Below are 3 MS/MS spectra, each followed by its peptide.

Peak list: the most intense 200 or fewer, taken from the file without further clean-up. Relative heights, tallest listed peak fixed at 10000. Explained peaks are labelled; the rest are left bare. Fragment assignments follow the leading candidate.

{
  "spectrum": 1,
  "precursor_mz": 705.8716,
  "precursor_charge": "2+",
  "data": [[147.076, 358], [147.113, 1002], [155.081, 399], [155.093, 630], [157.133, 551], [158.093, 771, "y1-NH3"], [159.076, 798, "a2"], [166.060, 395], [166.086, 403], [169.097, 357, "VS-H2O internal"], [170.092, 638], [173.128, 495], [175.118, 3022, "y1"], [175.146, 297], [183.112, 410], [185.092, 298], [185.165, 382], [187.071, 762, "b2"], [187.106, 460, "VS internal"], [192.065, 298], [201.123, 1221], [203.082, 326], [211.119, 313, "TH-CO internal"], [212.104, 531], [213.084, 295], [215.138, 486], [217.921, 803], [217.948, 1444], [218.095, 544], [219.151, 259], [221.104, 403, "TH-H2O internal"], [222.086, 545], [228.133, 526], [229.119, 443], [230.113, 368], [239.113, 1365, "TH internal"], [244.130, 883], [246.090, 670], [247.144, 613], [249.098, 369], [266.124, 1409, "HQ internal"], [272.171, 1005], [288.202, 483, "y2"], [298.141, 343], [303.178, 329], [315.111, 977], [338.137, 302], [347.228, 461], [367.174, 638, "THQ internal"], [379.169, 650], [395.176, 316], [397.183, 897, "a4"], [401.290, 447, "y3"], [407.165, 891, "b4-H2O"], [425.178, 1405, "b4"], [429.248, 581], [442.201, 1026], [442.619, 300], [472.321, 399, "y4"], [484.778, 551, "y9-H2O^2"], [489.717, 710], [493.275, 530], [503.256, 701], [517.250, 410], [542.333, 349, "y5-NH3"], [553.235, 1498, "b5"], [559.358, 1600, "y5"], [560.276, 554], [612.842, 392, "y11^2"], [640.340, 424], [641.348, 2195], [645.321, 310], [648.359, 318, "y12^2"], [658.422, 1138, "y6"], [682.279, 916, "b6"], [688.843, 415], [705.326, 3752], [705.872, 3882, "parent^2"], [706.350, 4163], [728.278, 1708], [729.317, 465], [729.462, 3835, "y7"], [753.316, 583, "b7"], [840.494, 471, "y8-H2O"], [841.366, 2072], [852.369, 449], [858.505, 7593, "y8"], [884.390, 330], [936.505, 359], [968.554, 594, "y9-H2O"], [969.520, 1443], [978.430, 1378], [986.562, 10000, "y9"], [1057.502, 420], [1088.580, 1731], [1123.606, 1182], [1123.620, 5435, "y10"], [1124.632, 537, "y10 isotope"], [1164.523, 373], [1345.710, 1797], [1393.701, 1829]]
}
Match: DATHQEAVSALLR (confident)
Molecular formula: C59H99N19O21
Precursor mass error: +1.7 ppm
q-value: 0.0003

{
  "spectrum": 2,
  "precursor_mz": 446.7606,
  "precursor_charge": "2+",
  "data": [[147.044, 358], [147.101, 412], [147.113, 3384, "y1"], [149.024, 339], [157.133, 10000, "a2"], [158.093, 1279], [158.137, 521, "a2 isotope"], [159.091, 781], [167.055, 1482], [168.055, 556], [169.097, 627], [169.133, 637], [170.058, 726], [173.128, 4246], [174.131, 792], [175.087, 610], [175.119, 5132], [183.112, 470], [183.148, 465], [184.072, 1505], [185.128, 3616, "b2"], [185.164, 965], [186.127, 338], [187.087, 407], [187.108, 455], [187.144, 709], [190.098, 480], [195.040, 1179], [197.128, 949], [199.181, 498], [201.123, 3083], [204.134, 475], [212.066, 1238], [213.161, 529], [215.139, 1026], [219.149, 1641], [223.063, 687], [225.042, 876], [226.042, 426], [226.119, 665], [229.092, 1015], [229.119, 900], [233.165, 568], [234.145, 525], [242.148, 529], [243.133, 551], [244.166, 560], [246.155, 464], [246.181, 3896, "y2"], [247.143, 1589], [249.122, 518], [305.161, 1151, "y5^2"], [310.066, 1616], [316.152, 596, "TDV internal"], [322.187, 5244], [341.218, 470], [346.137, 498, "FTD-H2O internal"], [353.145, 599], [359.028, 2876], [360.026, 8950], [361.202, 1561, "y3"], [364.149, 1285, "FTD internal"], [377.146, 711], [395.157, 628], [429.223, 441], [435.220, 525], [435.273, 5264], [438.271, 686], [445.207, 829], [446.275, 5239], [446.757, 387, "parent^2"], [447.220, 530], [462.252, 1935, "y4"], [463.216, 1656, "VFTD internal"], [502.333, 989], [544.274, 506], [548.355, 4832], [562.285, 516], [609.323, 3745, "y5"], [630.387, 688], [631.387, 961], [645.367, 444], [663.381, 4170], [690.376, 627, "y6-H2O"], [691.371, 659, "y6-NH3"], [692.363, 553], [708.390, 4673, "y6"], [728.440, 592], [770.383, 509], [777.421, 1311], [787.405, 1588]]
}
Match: AIVFTDVK (confident)
Molecular formula: C42H69N9O12
Precursor mass error: +0.1 ppm
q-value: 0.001

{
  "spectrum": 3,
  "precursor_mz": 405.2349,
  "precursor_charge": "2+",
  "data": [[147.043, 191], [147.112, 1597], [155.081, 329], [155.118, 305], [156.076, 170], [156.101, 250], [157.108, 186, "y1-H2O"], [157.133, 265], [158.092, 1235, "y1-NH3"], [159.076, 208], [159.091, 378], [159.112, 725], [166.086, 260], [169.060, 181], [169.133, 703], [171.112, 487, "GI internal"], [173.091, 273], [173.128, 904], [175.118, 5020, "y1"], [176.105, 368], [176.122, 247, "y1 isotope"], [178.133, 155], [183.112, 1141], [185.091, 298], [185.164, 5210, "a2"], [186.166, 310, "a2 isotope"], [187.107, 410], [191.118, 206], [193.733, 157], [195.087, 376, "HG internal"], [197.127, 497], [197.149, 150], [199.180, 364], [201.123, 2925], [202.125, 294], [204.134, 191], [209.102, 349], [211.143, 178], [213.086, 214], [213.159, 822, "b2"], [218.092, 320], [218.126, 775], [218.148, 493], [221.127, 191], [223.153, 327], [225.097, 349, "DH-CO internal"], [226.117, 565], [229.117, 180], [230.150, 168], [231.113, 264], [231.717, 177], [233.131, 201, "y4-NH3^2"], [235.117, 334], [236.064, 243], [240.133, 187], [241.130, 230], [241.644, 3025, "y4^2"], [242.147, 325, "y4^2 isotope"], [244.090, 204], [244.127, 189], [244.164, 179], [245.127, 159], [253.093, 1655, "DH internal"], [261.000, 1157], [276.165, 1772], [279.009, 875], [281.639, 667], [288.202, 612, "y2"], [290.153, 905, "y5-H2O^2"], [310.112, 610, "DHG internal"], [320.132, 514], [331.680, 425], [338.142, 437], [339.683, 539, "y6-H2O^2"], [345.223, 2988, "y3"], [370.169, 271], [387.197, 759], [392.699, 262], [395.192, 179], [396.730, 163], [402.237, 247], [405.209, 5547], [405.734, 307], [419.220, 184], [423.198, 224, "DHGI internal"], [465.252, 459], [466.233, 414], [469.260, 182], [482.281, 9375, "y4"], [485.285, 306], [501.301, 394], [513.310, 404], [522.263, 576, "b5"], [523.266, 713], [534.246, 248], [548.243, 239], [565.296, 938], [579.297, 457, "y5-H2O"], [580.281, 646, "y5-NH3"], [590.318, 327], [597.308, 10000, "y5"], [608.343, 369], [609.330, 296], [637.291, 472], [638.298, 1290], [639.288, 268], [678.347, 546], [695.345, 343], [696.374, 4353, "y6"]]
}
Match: LVDHGIR (confident)
Molecular formula: C35H60N12O10
Precursor mass error: -0.4 ppm
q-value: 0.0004

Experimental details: This one is from Homo sapiens. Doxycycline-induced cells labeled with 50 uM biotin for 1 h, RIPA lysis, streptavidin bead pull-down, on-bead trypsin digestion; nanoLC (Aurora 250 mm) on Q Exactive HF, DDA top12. Peptides were generated by digestion with trypsin. The mass spectrometer was Q Exactive HF. Peaks come from MaxQuant's processed lists, in which most multiply charged fragments are given as 1+.